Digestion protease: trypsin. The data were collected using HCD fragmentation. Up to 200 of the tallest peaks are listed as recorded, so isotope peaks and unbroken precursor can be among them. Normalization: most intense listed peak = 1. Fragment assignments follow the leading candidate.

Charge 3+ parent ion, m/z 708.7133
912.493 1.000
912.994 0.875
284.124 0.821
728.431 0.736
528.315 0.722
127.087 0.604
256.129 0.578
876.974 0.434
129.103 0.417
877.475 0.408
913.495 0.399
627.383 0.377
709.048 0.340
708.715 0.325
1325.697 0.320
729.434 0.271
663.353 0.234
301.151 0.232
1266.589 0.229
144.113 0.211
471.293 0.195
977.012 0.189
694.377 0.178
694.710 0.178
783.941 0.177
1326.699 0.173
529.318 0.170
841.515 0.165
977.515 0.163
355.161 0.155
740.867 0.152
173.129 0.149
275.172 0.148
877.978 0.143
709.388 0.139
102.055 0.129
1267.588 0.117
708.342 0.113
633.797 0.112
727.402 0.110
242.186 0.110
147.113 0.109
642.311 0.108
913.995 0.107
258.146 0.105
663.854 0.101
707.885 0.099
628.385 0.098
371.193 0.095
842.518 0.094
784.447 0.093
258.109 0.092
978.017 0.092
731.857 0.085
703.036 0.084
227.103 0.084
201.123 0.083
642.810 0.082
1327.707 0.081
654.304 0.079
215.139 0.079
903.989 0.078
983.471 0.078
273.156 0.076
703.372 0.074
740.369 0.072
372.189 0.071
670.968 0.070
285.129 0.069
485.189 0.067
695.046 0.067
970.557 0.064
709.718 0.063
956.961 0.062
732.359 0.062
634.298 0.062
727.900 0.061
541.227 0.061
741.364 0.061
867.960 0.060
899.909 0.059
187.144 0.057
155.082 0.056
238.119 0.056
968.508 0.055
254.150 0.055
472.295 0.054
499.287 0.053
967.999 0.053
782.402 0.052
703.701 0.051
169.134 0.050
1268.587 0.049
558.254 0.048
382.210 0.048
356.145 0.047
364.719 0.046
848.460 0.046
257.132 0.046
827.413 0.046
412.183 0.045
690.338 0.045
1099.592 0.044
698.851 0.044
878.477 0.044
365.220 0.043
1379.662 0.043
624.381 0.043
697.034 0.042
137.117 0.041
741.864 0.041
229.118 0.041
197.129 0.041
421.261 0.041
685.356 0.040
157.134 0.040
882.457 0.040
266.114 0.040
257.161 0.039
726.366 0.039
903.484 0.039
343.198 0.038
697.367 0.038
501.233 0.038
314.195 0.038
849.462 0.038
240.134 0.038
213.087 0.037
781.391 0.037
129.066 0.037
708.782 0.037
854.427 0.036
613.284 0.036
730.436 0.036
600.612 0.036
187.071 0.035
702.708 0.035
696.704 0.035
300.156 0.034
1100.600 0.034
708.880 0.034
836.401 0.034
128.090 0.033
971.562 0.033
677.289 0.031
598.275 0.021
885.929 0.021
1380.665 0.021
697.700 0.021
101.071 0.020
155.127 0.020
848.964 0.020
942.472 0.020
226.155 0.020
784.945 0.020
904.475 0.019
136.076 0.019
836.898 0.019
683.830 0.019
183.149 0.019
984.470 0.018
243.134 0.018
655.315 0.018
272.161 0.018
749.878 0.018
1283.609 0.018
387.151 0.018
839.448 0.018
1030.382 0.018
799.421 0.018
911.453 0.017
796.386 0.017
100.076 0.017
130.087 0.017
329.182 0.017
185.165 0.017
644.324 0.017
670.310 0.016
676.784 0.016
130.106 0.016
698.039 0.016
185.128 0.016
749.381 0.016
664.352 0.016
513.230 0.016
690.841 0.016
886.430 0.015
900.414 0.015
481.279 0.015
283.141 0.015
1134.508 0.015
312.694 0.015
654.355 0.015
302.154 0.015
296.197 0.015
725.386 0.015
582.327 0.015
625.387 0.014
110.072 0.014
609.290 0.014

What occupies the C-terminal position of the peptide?
K (lysine).

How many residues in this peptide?
Number of residues: 19.

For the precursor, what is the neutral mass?
2123.118 Da. Working: subtract the proton mass 1.00728 from the m/z, then multiply by 3.

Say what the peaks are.
147.113 (y1+), 275.172 (y2+), 471.293 (y4+), 528.315 (y5+), 627.383 (y6+), 314.195 (y6++), 728.431 (y7+), 364.719 (y7++), 841.515 (y8+), 421.261 (y8++), 970.557 (y9+), 1099.592 (y10+), 1325.697 (y12+), 663.353 (y12++), 727.402 (y13++), 783.941 (y14++), 848.460 (y15++), 876.974 (y16++), 912.493 (y17++), 977.012 (y18++), 301.151 (b2+), 372.189 (b3+), 558.254 (b5+), 1283.609 (b11+), 642.311 (b11++), 698.851 (b12++), 749.381 (b13++), 827.413 (b15++), 129.103 (y1-H2O+), 130.087 (y1-NH3+), 257.161 (y2-H2O+), 258.146 (y2-NH3+), 903.484 (y17-H2O++), 283.141 (b2-H2O+), 284.124 (b2-NH3+), 355.161 (b3-NH3+), 412.183 (b4-NH3+), 541.227 (b5-NH3+), 654.304 (b6-NH3+), 782.402 (b7-NH3+), 1266.589 (b11-NH3+), 633.797 (b11-NH3++), 1379.662 (b12-NH3+), 690.338 (b12-NH3++), 740.369 (b13-H2O++), 740.867 (b13-NH3++), 144.113 (a1+), 273.156 (a2+), 702.708 (precursor-H2O+++), 703.036 (precursor-NH3+++), 708.715 (precursor+++), 127.087 (int(GP-CO)), 129.066 (int(AG)), 155.082 (int(GP)), 169.134 (int(PV-CO)), 173.129 (int(TV-CO)), 187.071 (int(GE)), 187.144 (int(IT-CO)), 197.129 (int(PV)), 201.123 (int(TV)), 215.139 (int(IT)), 226.155 (int(KP)), 227.103 (int(PE)), 242.186 (int(LK)), 243.134 (int(EL)), 254.150 (int(VGP)), 258.109 (int(EAG)), 300.156 (int(GEL)), 356.145 (int(PEE)), 371.193 (int(AGEL)), 382.210 (int(GPVQ)), 387.151 (int(EAGE)), 485.189 (int(PEEE)), 598.275 (int(PEEEI)), 101.071 (Imm-Q), 102.055 (Imm-E), 128.090 (int(GP-CO) M+1), 130.106 (y1-H2O+ M+1), 285.129 (b2-NH3+ M+1), 302.154 (b2+ M+1), 365.220 (y7++ M+1), 472.295 (y4+ M+1), 529.318 (y5+ M+1), 628.385 (y6+ M+1), 634.298 (b11-NH3++ M+1), 642.810 (b11++ M+1), 663.854 (y12++ M+1), 664.352 (y12++ M+2), 690.841 (b12-NH3++ M+1), 703.372 (precursor-NH3+++ M+1), 703.701 (precursor-NH3+++ M+2), 709.048 (precursor+++ M+1), 709.388 (precursor+++ M+2), 709.718 (precursor+++ M+3), 727.900 (y13++ M+1), 729.434 (y7+ M+1), 730.436 (y7+ M+2), 741.364 (b13-NH3++ M+1), 741.864 (b13-NH3++ M+2), 749.878 (b13++ M+1), 784.447 (y14++ M+1), 784.945 (y14++ M+2), 842.518 (y8+ M+1), 848.964 (y15++ M+1), 849.462 (y15++ M+2), 877.475 (y16++ M+1), 877.978 (y16++ M+2), 878.477 (y16++ M+3), 903.989 (y17-H2O++ M+1), 912.994 (y17++ M+1), 913.495 (y17++ M+2), 913.995 (y17++ M+3), 971.562 (y9+ M+1), 977.515 (y18++ M+1), 978.017 (y18++ M+2), 1100.600 (y10+ M+1), 1267.588 (b11-NH3+ M+1), 1268.587 (b11-NH3+ M+2), 1326.699 (y12+ M+1), 1327.707 (y12+ M+2), 1380.665 (b12-NH3+ M+1)

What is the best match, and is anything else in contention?
(+43.01)-KEAGELKPEEEITVGPVQK (almost certain, 99%)

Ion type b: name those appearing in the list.
b2, b3, b5, b11, b12, b13 and b15.

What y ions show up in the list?
y1, y2, y4, y5, y6, y7, y8, y9, y10, y12, y13, y14, y15, y16, y17 and y18.